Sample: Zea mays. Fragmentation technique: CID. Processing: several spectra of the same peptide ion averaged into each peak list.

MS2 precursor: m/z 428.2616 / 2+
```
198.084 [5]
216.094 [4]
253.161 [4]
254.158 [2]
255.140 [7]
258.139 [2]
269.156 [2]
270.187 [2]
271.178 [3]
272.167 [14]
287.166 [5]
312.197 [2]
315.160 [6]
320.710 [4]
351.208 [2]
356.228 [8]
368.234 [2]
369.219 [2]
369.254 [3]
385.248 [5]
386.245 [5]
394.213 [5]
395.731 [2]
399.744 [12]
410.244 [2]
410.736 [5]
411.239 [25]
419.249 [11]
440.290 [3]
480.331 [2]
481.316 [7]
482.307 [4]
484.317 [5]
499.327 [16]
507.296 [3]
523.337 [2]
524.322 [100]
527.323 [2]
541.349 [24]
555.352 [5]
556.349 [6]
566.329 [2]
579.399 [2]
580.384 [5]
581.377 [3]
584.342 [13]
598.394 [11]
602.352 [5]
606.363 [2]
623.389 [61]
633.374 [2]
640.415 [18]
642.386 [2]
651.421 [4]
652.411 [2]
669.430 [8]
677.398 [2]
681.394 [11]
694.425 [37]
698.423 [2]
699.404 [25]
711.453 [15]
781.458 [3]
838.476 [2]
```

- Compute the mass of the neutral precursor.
  It is 854.509 Da, since (m/z − 1.00728) × 2 gives that value.

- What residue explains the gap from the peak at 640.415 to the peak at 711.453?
  The gap equals 71.038 and corresponds to alanine (A), which has a residue mass of 71.037.

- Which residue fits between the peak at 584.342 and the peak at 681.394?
  The difference is 97.052, which corresponds to proline (P), residue mass 97.053.

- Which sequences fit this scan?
  GSAVLRPR (99%)

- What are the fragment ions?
  y2 (272.167), y4 (541.349), y4²⁺ (271.178), y5 (640.415), y5²⁺ (320.710), y6 (711.453), y6²⁺ (356.228), y7²⁺ (399.744), b3 (216.094), b4 (315.160), b6 (584.342), b7 (681.394), y2-H2O (254.158), y2-NH3 (255.140), y3-NH3 (411.239), y4-H2O (523.337), y4-NH3 (524.322), y5-NH3 (623.389), y5-NH3²⁺ (312.197), y6-NH3 (694.425), y7-NH3 (781.458), b3-H2O (198.084), b6-H2O (566.329), a4 (287.166), a6 (556.349), precursor-H2O²⁺ (419.249), SAV internal (258.139), LR internal (270.187), VLR internal (369.254), AVLR internal (440.290)